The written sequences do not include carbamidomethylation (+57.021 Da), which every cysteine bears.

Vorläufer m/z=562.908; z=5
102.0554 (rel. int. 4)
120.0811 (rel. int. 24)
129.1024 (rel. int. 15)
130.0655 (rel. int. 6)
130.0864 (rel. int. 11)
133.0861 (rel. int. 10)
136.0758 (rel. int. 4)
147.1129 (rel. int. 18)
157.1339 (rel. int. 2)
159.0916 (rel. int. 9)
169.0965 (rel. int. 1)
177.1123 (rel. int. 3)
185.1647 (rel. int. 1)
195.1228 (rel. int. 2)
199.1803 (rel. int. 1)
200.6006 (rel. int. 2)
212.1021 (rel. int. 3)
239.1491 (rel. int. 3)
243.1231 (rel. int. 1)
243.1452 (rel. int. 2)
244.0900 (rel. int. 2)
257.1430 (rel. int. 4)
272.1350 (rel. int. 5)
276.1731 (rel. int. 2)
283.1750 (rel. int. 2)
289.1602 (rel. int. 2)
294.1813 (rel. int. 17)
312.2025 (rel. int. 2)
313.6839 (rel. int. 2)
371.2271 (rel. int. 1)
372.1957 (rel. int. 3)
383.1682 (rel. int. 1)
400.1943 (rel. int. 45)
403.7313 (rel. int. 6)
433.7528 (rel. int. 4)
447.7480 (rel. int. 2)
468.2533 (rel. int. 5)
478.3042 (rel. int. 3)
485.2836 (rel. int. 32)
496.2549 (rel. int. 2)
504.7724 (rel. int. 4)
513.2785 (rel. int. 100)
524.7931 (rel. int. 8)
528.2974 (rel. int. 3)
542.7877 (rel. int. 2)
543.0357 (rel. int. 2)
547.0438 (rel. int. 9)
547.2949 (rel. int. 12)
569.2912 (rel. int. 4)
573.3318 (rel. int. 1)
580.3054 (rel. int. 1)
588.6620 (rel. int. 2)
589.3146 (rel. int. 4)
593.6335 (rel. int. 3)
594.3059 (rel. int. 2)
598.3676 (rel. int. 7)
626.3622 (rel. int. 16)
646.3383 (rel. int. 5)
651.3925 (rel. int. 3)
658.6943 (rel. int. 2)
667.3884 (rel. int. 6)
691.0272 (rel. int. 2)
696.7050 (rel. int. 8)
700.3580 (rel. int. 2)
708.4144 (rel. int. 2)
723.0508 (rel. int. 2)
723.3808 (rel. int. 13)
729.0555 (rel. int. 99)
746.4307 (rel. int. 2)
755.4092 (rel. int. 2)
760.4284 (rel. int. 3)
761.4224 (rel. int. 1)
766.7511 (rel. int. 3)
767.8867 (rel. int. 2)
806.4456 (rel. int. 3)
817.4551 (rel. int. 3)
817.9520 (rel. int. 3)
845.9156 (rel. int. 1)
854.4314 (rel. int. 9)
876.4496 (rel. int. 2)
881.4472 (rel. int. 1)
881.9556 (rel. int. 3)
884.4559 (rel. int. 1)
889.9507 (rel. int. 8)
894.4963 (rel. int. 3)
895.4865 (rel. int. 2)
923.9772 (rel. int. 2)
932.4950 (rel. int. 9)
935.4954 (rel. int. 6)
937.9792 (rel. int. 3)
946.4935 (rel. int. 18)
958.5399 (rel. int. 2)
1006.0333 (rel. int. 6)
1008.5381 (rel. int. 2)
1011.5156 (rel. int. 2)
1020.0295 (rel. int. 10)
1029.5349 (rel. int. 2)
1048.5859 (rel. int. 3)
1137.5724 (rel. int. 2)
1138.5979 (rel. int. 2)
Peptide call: RDQLLPNLRAVGWNELEGRDAIFK
Reliability: 0.99
Next best: none close
Molecular formula: C125H200N38O36; Calculated mass: 2809.4987 Da; From protein: Pterin-4-alpha-carbinolamine dehydratase (PCBD1, P61457); Residues: 13-36; Taxon: Homo sapiens; Neutral mass: 2809.504 Da; Stretches of unproven order: R1-D2, L8-V11, G18-D20, A21-I22
Fragment ions: {"immonium E": 102.0554, "immonium F": 120.0811, "y(1)-H2O": 129.1024, "y(1)-NH3": 130.0864, "y(1)": 147.1129, "immonium W": 159.0916, "b(3)(2+)": 200.6006, "PN internal": 212.1021, "b(4)(2+)": 257.1430, "b(2)": 272.1350, "y(2)-H2O": 276.1731, "y(2)": 294.1813, "b(5)(2+)": 313.6839, "a(3)": 372.1957, "b(3)-NH3": 383.1682, "b(3)": 400.1943, "y(7)(2+)": 403.7313, "y(8)(2+)": 468.2533, "y(4)": 478.3042, "a(4)": 485.2836, "b(4)-NH3": 496.2549, "b(4)": 513.2785, "y(9)(2+)": 524.7931, "y(10)-H2O(2+)": 580.3054, "y(10)(2+)": 589.3146, "a(5)": 598.3676, "b(5)": 626.3622, "y(11)(2+)": 646.3383, "PNLRAV internal": 651.3925, "y(17)(3+)": 658.6943, "b(12)(2+)": 667.3884, "y(18)(3+)": 696.7050, "y(19)(3+)": 729.0555, "b(13)(2+)": 760.4284, "y(20)(3+)": 766.7511, "y(13)(2+)": 767.8867, "y(7)": 806.4456, "b(14)(2+)": 817.4551, "b(14)(2+) 13C": 817.9520, "y(8)": 935.4954, "y(9)": 1048.5859}

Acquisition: The sample material stems from Homo sapiens. Experimental condition: method: Q Exactive, LC-MS/MS. The fragmentation method was HCD.